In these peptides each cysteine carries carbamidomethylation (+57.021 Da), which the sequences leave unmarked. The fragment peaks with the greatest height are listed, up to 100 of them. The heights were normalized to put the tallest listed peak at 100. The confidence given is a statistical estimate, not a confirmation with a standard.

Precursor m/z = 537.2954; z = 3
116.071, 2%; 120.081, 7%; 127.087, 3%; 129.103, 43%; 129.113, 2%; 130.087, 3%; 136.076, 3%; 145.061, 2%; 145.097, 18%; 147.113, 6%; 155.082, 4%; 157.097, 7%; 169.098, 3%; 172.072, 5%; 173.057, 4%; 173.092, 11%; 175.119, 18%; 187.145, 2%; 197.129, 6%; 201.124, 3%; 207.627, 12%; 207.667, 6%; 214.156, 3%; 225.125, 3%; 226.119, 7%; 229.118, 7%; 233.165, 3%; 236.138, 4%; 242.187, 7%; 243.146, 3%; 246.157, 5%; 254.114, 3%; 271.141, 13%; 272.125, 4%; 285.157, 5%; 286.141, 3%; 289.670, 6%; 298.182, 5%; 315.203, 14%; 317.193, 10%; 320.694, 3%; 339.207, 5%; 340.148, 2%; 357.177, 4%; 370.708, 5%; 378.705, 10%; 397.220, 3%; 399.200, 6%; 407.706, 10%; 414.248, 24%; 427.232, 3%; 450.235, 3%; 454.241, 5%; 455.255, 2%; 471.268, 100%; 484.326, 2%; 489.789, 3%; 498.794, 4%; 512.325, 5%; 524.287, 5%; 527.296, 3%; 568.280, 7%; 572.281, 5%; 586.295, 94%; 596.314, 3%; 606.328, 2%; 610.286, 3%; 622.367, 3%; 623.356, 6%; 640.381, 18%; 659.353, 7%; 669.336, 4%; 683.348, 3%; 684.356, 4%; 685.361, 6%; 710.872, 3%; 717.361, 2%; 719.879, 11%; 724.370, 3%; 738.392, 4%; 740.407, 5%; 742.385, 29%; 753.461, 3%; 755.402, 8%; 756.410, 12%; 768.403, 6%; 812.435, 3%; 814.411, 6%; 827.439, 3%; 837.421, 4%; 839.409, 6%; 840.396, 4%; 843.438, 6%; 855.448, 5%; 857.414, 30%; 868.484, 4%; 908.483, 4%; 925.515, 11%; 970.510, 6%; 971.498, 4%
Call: LKNGVQIDGVDGPAAR
How sure: high, 98%
Modified residues: none
Chemical formula: C68H116N22O23
Theoretical neutral mass: 1608.8584 Da
Backbone bonds with an ion: 12 of 15
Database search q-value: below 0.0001
Ion assignments: 471.27 y5, 586.30 y6, 129.10 internal-GV-CO, 857.41 y9, 742.39 y8, 414.25 y4, 175.12 y1, 640.38 b6, 271.14 internal-NGV, 207.63 y4++, 925.52 b9, 317.19 y3, 226.12 internal-GPA, 568.28 y6-H2O, 242.19 b2, 157.10 internal-GV, 229.12 internal-ID, 685.36 y7, 623.36 b6-NH3, 839.41 y9-H2O, 970.51 y10, 399.20 internal-NGVQ, 512.33 b5, 339.21 b3-NH3, 246.16 y2, 285.16 internal-GVQ, 454.24 y5-NH3, 172.07 internal-NG, 173.06 internal-DG, 236.14 y5++, 155.08 internal-GP, 272.13 internal-DGV, 840.40 y9-NH3, 868.48 b8, 357.18 internal-QID, 908.48 b9-NH3, 169.10 internal-PA, 201.12 internal-ID-CO, 243.15 internal-KN, 320.69 b6++, 397.22 y4-NH3, 286.14 internal-IDG, 753.46 b7, 622.37 b6-H2O, 127.09 internal-GP-CO, 724.37 y8-H2O, 484.33 a5, 129.11 imm. R, 145.06 internal-DG-CO
Likely interfering peptide: TAAGRDPVSPWGTPAK (3+, m/z 537.62): 147.11 y1, 173.09 b2, 315.20 y3, 572.28 b6, 659.35 y6, 669.34 b7, 756.41 y7, 768.40 b8, 843.44 y8

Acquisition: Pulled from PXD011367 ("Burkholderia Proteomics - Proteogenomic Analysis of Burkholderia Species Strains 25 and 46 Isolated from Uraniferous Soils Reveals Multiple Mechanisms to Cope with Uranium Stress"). Sampled organism(s): Burkholderia sp. H5.7(2011). Protein digestion was performed with trypsin. The instrument was Q Exactive.